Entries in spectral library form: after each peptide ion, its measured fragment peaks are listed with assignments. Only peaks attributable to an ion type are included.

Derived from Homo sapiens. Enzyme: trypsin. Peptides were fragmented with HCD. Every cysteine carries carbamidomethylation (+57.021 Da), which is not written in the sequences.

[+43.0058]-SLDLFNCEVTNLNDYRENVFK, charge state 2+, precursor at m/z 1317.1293
120.080 5 F immonium
129.102 6 y1-H2O
130.086 6 y1-NH3
131.045 6 b1
147.112 9 y1
201.123 13 internal-VT
226.118 16 b2-H2O
228.134 12 internal-NL
229.117 8 internal-LD
244.128 5 b2
262.118 5 internal-FN
275.080 9 internal-NC
290.079 6 internal-CE
294.180 23 y2
331.161 4 a3
342.201 5 internal-LDL
359.155 100 b3
376.185 4 internal-DLF
389.147 4 internal-CEV
404.122 13 internal-NCE
422.148 4 internal-FNC
444.244 9 a4
472.238 44 b4
503.189 5 internal-NCEV
619.307 13 b5
792.431 10 y6
893.376 4 b7
938.469 7 y7-NH3
955.497 51 y7
1070.527 9 y8
1138.035 5 y18^2
1167.534 6 y9-NH3
1184.567 19 y9
1297.652 12 y10
1308.604 4 precursor-NH3^2
1411.695 23 y11
1495.716 13 y12-NH3
1512.741 46 y12
1611.803 19 y13
1740.845 11 y14
1900.879 11 y15
Posterior probability: 0.90